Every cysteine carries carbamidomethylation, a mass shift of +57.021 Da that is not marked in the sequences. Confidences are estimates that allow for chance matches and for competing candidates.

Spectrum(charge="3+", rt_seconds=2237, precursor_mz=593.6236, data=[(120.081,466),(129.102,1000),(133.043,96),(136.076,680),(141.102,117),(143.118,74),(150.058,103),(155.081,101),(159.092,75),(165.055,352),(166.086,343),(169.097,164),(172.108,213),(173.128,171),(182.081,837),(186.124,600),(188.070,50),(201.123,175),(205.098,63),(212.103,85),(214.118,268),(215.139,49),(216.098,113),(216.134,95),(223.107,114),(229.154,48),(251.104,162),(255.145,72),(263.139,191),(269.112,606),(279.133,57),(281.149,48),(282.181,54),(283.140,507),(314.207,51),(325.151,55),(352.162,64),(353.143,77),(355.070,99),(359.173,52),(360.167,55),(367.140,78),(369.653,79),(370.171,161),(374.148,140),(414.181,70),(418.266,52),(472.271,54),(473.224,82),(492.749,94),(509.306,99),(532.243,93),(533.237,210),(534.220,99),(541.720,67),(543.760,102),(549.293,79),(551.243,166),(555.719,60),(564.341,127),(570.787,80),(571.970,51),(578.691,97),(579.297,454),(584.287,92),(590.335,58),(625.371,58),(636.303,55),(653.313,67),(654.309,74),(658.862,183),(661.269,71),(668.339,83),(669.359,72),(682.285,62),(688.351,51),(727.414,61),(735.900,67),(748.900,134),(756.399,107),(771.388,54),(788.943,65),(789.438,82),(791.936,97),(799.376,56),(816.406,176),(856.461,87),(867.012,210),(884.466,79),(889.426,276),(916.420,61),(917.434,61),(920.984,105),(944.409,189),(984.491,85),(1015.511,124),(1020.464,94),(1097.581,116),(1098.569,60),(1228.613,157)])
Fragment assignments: {"y(1)+ +Y": 182.081, "y(2)+ +S": 269.112, "y(5)+ +PGQ": 551.243, "y(6)+ +M": 682.285, "b(2)+ +NV": 214.118, "b(3)+ +C": 374.148, "b(4)+ +V": 473.224, "b(6)+ +SK": 688.351, "b(7)+ +Q": 816.406, "b(9)+ +PA": 984.491, "b(9)++": 492.749, "b(10)+ +I": 1097.581, "b(10)++": 549.293, "b(11)+ +M": 1228.613, "y(2)-H2O+": 251.104, "y(5)-H2O+": 533.237, "y(5)-NH3+": 534.220, "b(7)-NH3+": 799.376, "a(2)+": 186.124, "internal PAI": 282.181, "internal PGQ": 283.140, "internal VCV": 359.173, "internal PGQS": 370.171, "internal MPGQ": 414.181, "immonium C(cam)": 133.043, "immonium Y": 136.076}
Candidate: NVCVSKQPAIMPGQSY, 0.99
Mods: only the fixed ones; Elemental formula: C76H123N21O24S2; Calculated monoisotopic mass: 1777.8491 Da; Error: -0.1 ppm; Bond coverage: 10 of 15; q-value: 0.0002

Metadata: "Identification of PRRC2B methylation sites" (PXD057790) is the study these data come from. Source species: Homo sapiens. Sample details: strain: HEK 293T; extract: chymotrypsin digest. Enzyme used for proteolysis: chymotrypsin. For these measurements the instrument was Q Exactive and fragmentation was done by HCD.